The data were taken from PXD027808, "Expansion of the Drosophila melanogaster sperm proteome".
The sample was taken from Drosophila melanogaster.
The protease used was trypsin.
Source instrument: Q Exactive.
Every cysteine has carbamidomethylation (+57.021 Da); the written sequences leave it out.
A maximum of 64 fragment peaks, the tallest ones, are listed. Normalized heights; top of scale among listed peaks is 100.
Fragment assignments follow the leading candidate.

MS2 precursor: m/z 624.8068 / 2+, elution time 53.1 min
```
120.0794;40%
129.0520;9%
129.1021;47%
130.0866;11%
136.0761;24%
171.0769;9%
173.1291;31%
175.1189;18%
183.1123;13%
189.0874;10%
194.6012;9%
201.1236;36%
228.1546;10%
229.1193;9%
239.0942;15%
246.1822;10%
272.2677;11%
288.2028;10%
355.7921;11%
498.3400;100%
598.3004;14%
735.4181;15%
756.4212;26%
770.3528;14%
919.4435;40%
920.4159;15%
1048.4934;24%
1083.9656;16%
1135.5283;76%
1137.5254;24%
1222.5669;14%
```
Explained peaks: a2 = 173.1291, y1 = 175.1189, b2-18 = 183.1123, b2 = 201.1236, y2 = 288.2028, y4 = 498.3400, y6 = 756.4212, y8 = 1048.4934, y9 = 1135.5283
Possible peptides:
* ISEM[+31.9898]EEPLLR (90%)
Modified residues: dioxidation on M4 | Chemical formula: C52H89N13O20S | Calculated mass: 1247.6068 Da | Bond coverage: 6 of 9 | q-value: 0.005 | Source protein: Male fertility factor kl3 (kl-3, A8Y5B7) | Location: 1292-1301 | Protein's organism: Drosophila melanogaster